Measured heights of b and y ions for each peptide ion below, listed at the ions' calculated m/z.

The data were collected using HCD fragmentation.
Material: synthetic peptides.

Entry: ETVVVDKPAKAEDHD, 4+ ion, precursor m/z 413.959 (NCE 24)
134.045[7] y1, 231.098[3] b2, 271.104[3] y2, 293.609[2] y5^2, 294.803[3] y8^3, 337.502[4] y9^3
357.656[1] y6^2, 375.844[12] y10^3, 386.131[2] y3, 408.867[96] y11^3, 441.701[26] y8^2, 441.889[100] y12^3
474.912[26] y13^3, 505.749[17] y9^2, 508.595[3] y14^3, 515.173[2] y4, 563.262[42] y10^2, 586.210[6] y5
612.796[57] y11^2, 662.331[17] y12^2, 714.305[6] y6, 785.342[1] y7, 882.395[8] y8

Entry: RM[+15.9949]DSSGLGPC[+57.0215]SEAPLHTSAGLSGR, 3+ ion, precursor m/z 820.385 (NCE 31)
175.119[1] y1, 319.172[1] y3, 419.171[1] b3, 443.230[8] y9^2, 459.211[3] b9^2, 489.278[1] y5
539.226[2] b10^2, 548.299[10] y11^2, 560.315[1] y6, 583.817[8] y12^2, 647.347[7] y7, 650.256[2] b6
748.395[11] y8, 763.340[7] b7, 820.396[100] y16^2, 848.907[2] y17^2, 885.454[9] y9, 998.538[2] y10
1095.591[16] y11, 1166.628[3] y12, 1293.520[2] b12, 1364.557[4] b13, 1382.702[2] y14, 1574.694[1] b15

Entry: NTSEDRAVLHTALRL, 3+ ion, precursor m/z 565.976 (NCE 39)
132.102[51] y1, 216.098[20] b2, 288.203[15] y2, 355.719[22] y6^2, 401.287[6] y3, 472.324[37] y4
573.372[100] y5, 632.878[16] y11^2, 697.399[20] y12^2, 703.301[7] b6, 710.431[46] y6, 740.915[52] y13^2
774.338[9] b7, 791.439[21] y14^2, 823.515[18] y7, 873.406[23] b8, 986.490[25] b9, 993.620[8] y9

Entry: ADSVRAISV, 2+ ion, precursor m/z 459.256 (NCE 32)
118.086[55] y1, 187.071[30] b2, 205.118[82] y2, 274.103[6] b3, 529.273[21] b5, 545.341[30] y5
600.310[48] b6, 644.409[23] y6, 713.394[50] b7, 731.441[100] y7, 800.426[26] b8, 846.468[31] y8